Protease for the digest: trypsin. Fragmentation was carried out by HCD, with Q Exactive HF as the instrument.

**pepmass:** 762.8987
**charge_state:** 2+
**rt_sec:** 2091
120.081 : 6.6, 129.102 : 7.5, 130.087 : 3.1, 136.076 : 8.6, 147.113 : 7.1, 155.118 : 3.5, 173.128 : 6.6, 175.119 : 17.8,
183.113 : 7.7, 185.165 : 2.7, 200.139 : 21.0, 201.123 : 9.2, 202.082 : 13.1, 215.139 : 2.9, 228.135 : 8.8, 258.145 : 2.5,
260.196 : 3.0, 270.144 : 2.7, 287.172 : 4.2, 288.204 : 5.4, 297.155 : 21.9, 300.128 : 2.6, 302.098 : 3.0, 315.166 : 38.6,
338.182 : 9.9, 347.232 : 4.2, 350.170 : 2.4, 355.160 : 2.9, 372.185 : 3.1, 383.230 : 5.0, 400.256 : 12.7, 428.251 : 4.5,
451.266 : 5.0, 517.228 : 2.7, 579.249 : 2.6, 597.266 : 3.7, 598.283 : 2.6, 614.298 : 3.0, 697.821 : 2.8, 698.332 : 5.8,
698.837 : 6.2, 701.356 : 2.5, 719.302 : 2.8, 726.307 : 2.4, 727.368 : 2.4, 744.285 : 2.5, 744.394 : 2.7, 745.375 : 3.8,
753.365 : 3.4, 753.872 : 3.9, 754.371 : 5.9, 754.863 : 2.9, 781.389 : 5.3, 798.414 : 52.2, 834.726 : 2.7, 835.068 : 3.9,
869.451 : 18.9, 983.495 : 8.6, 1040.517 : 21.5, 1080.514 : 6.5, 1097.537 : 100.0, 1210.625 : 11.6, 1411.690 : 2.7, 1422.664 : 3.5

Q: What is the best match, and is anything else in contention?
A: ISNIGGNAPSYIYR
Estimated probability: 0.99

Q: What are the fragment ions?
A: Y immonium at 136.076, a(2)+ at 173.128, y(1)+ at 175.119, b(2)-H2O+ at 183.113, internal NI-CO at 200.139, b(2)+ at 201.123, internal SN at 202.082, internal NI at 228.135, a(3)+ at 287.172, b(3)-H2O+ at 297.155, internal GGNA at 300.128, b(3)+ at 315.166, y(2)+ at 338.182, internal SNIG at 372.185, a(4)+ at 400.256, b(4)+ at 428.251, y(3)+ at 451.266, y(5)+ at 701.356, b(8)+ at 727.368, y(6)-NH3+ at 781.389, y(6)+ at 798.414, y(7)+ at 869.451, y(8)+ at 983.495, y(9)+ at 1040.517, y(10)-NH3+ at 1080.514, y(10)+ at 1097.537, y(11)+ at 1210.625, y(13)+ at 1411.690

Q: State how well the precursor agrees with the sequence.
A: The calculated m/z equals 762.8939; accordingly, the error equals +6.3 ppm.

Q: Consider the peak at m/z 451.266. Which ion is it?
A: m/z 451.266 is labelled y(3)+, which refers to the last 3 residues (IYR), charge 1+.

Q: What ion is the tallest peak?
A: m/z 1097.537, ion y(10)+, the last 10 residues (GGNAPSYIYR), charge 1+.